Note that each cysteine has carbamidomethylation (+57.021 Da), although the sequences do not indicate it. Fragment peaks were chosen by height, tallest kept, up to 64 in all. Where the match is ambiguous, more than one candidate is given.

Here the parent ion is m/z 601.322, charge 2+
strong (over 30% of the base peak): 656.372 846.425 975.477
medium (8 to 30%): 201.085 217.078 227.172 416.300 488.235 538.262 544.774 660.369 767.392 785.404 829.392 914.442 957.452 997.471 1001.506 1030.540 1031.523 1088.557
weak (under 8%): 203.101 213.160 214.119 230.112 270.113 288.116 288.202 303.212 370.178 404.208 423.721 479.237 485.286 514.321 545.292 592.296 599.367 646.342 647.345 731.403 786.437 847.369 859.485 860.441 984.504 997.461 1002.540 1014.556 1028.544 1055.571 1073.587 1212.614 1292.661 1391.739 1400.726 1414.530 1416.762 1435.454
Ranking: {"LLEGEEDRLK": 0.95}
Modified residues: none | Elemental formula: C51H88N14O19 | Calculated monoisotopic mass: 1200.6350 Da | Explained intensity: 45% | Protein match: Lamin B2 (lmnb2, A0A8C7PJQ5) | Residues: 374-383 | Organism: Oncorhynchus mykiss | Measured neutral mass: 1200.629 Da
Peak annotations:
416.300 y(3)
660.369 y(5)
846.425 y(7)
423.721 y(7)++
975.477 y(8)
488.235 y(8)++
1088.557 y(9)
544.774 y(9)++
227.172 b(2)
829.392 y(7)-NH3
957.452 y(8)-H2O
479.237 y(8)-H2O++

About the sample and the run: The sample was prepared from Oncorhynchus mykiss. Experimental condition: material: posterior intestinal mucosa; treatment: Yersinia ruckeri biotype 2 (A7959-11) bath exposure; time: 3 days post exposure; extract: FASP tryptic digest. The proteins were cleaved with trypsin. Spectra from TripleTOF 5600.